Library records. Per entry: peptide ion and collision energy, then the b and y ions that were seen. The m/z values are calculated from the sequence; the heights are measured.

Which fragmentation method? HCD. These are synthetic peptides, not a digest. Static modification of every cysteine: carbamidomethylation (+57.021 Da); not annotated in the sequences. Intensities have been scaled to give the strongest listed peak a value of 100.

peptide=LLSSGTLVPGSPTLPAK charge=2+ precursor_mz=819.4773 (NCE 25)
227.175	4	b2
314.207	2	b3
315.203	11	y3
458.261	3	b5
559.309	4	b6
626.387	5	y6
672.393	6	b7
770.441	2	y8
771.461	15	b8
867.493	100	y9
966.562	19	y10
1079.646	7	y11
1180.694	4	y12
1237.715	4	y13
1323.752	2	b14
1324.747	3	y14
1411.779	4	y15

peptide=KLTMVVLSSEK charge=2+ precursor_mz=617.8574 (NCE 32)
147.113	23	y1
242.186	15	b2
276.155	3	y2
343.234	3	b3
363.187	11	y3
450.219	23	y4
474.274	3	b4
563.304	28	y5
573.343	14	b5
662.372	29	y6
672.411	8	b6
761.440	26	y7
892.481	26	y8
993.529	100	y9
1088.602	8	b10
1106.613	38	y10

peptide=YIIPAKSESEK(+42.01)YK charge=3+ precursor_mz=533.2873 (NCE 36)
147.113	9	y1
277.155	43	b2
310.176	13	y2
480.282	13	y3
520.767	36	y8²⁺
556.285	17	y9²⁺
604.812	100	y10²⁺
609.324	5	y4
661.354	18	y11²⁺
696.356	19	y5
825.399	16	y6
912.431	72	y7
1040.526	26	y8
1111.563	25	y9
1208.616	10	y10

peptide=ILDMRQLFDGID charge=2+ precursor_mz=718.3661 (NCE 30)
134.045	4	y1
227.175	19	b2
247.129	11	y2
304.150	3	y3
342.202	9	b3
379.205	2	b6²⁺
419.177	3	y4
435.747	2	b7²⁺
509.281	1	b8²⁺
566.246	3	y5
566.795	5	b9²⁺
595.305	11	b10²⁺
629.344	11	b5
757.403	10	b6
870.487	27	b7
1017.555	24	b8
1094.530	8	y9
1132.582	24	b9
1189.603	100	b10
1209.557	27	y10
1302.688	1	b11
1322.641	5	y11

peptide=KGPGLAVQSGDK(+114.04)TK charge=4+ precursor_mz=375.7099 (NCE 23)
147.113	7	y1
186.124	1	b2
227.145	1	b5²⁺
245.653	1	y3²⁺
248.160	14	y2
262.663	5	b6²⁺
293.151	4	y7³⁺
303.166	3	y4²⁺
312.197	4	b7²⁺
326.173	10	y8³⁺
331.677	7	y5²⁺
340.198	50	b4
349.852	5	y9³⁺
375.193	58	y6²⁺
439.222	31	y7²⁺
453.282	68	b5
488.757	17	y8²⁺
490.298	13	y3
524.319	100	b6
605.325	16	y4
609.328	1	y11²⁺
623.388	23	b7
662.347	22	y5
749.379	50	y6
877.437	10	y7

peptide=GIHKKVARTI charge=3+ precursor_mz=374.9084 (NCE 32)
171.113	6	b2
233.150	6	y2
280.182	3	y5²⁺
282.684	5	b5²⁺
308.172	15	b3
332.219	4	b6²⁺
344.229	4	y6²⁺
389.251	12	y3
408.277	14	y7²⁺
436.267	4	b4
460.288	97	y4
476.806	64	y8²⁺
559.356	76	y5
687.451	100	y6
815.546	37	y7

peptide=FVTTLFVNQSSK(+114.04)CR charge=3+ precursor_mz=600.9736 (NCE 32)
175.119	7	y1
247.144	46	b2
335.150	17	y2
348.192	7	b3
440.209	2	y6²⁺
449.239	2	b4
497.230	12	y7²⁺
546.764	6	y8²⁺
562.324	7	b5
577.287	12	y3
620.299	14	y9²⁺
664.320	41	y4
676.841	6	y10²⁺
751.352	81	y5
777.888	3	y12²⁺
879.410	36	y6
993.453	100	y7
1092.521	50	y8
1239.590	32	y9
1352.674	5	y10